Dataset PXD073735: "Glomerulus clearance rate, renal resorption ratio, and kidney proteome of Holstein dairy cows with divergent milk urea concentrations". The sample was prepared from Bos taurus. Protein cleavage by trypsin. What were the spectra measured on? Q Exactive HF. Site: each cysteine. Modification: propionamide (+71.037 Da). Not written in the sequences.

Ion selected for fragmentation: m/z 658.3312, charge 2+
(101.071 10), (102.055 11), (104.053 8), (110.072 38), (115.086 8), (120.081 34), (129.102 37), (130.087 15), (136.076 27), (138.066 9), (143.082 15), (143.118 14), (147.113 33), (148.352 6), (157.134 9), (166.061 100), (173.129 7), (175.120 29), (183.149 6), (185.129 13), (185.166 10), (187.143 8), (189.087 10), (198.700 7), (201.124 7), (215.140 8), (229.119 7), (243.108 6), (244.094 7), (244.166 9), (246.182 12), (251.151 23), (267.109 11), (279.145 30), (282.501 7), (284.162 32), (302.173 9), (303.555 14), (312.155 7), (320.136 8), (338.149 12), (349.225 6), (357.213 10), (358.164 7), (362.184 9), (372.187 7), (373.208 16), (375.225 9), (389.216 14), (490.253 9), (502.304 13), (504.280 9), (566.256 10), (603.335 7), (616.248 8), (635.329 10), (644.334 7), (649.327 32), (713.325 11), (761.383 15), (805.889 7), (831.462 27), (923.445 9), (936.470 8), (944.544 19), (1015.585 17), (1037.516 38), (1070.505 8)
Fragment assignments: y1+ (147.113), y2+ (246.182), y3+ (375.225), y4+ (490.253), y5+ (603.335), y5++ (302.173), y8+ (936.470), y9+ (1037.516), b1+ (166.061), b2+ (279.145), b5+ (566.256), b6+ (713.325), y1-H2O+ (129.102), y1-NH3+ (130.087), y3-H2O+ (357.213), b3-H2O+ (362.184), a1+ (138.066), a2+ (251.151), p-H2O++ (649.327), int. LT-CO (187.143), int. LD-CO (201.124), int. LT (215.140), int. LD (229.119), int. LDE (358.164), imm E (102.055), imm H (110.072), imm F (120.081)
First choice: (+27.99)-HLTDAFLDEVK (confidence 0.85)
Modifications: formylation on the N-terminus; Elemental formula: C59H90N14O20; Calculated monoisotopic mass: 1314.6456 Da; Error: +1.7 ppm; Explained intensity: 52%; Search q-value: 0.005